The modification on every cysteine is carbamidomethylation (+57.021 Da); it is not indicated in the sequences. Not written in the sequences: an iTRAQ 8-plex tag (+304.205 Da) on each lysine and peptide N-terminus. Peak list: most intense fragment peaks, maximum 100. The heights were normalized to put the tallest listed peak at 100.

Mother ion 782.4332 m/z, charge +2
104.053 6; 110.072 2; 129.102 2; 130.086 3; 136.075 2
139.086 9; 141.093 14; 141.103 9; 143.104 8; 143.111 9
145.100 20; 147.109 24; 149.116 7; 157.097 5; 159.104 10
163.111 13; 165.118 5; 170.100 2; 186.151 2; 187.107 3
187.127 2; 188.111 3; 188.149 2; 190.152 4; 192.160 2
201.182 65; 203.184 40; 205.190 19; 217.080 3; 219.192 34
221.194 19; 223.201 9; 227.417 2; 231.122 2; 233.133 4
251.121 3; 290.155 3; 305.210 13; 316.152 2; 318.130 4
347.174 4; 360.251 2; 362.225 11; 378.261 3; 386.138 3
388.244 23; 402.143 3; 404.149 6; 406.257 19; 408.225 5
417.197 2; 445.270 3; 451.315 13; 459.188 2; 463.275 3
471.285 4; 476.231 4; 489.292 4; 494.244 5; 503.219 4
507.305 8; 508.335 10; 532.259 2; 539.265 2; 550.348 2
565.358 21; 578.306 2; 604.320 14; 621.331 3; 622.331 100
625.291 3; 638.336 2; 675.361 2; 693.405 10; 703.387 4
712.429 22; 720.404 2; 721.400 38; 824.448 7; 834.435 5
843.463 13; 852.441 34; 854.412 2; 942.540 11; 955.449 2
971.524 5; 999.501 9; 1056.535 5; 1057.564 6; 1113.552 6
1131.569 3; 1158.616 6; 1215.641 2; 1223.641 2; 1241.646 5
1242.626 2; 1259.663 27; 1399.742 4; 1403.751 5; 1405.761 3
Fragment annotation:
622.331 → b3
721.400 → b4
852.441 → b5
712.429 → y4
565.358 → y3
406.257 → b1
604.320 → b3-H2O
451.315 → y1
843.463 → y5
305.210 → cleaved tag
942.540 → y6
693.405 → a4
508.335 → y2
999.501 → b6
507.305 → b2
824.448 → a5
1057.564 → y7
1158.616 → y8
104.053 → imm. M
1113.552 → b8
1056.535 → b7
834.435 → b5-H2O
703.387 → b4-H2O
489.292 → b2-H2O
378.261 → a1
Ranking:
  TTDVMFGGK (99%)
Elemental formula: C55[13C]14H114N16[15N]2O20S
Calculated monoisotopic mass: 1562.8588 Da
Intensity explained: 41%
Bond coverage: 8 of 8
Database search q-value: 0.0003
Measured neutral mass: 1562.852 Da
Order not shown by the fragments: none

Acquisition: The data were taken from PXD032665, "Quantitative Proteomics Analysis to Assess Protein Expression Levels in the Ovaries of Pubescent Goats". The sample was obtained from Capra hircus. The sample: strain: Anhui white goat; material: ovary; itraq mix: prepubertal and pubertal ovaries. Peptides were produced with trypsin as the protease. The data come from Q Exactive HF.